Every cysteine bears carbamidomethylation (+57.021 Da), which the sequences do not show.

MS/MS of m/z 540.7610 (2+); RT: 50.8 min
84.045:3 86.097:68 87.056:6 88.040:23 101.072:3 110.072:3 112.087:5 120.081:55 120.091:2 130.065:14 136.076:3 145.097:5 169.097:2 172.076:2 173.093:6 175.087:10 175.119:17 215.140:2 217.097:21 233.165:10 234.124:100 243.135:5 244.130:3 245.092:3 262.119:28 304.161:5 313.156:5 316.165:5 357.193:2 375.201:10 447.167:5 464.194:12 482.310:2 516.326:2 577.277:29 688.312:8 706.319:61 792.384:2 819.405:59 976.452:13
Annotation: 84.045 Imm-E-H2O; 86.097 Imm-L/I; 87.056 a1; 112.087 Imm-R-NH3; 120.081 Imm-F; 175.119 y1; 215.140 int. IE-CO; 234.124 a2; 243.135 int. IE; 245.092 b2-NH3; 262.119 b2; 304.161 y2; 357.193 b3-H2O; 375.201 b3; 447.167 y3-NH3; 464.194 y3; 577.277 y4; 688.312 y5-H2O; 706.319 y5; 819.405 y6
Sequence: NFIELCER
Reliability: secure
Mass error: +0.4 ppm; Intensity explained: 78%; Bonds covered: 6 of 7; Protein: Valine--tRNA ligase (valS, A0AAD3X5E4); Position in protein: 147-154

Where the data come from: The sample comes from Microbacterium sp. Experimental condition: strain: HG3. Protease used: trypsin. Acquisition was done on Q Exactive HF.